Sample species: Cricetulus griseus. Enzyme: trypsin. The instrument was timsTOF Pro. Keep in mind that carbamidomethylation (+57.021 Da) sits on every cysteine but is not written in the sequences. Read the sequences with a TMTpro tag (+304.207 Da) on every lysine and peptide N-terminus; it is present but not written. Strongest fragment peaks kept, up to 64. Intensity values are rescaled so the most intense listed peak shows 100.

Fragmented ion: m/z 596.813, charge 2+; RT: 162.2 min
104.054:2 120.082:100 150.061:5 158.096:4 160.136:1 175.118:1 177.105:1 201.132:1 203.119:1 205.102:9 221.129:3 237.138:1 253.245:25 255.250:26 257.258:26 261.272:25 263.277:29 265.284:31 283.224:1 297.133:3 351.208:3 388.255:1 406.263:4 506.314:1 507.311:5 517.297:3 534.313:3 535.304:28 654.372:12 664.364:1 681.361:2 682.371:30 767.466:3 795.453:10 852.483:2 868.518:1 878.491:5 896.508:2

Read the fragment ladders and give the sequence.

The precursor at m/z 596.813, charge 2+, has a neutral mass of 1191.611 Da.

The b series goes from the N-terminus, and its starting value is a proton (1.007):
b1 406.263: +405.256 = T with the terminal +304.21
b2 535.304: +129.041 = E
b3 682.371: +147.067 = F
b4 795.453: +113.082 = L/I
b5 896.508: +101.055 = T
Interval from the last b ion to the full peptide (MH+ less H2O): 278.10 = perhaps D + Y, or F + M (order unknown)

From these steps alone: TEFLT[278.10]. Each L may be isoleucine.

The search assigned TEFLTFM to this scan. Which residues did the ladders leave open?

278.10: FM, 278.109 by calculation
Total: 1191.617 Da calculated, 1191.611 Da from the precursor.

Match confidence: 0.99
Marked peaks: 104.054: immonium M; 120.082: immonium F; 150.061: y1; 406.263: b1; 507.311: a2; 517.297: b2-H2O; 535.304: b2; 654.372: a3; 664.364: b3-H2O; 682.371: b3; 767.466: a4; 795.453: b4; 878.491: b5-H2O; 896.508: b5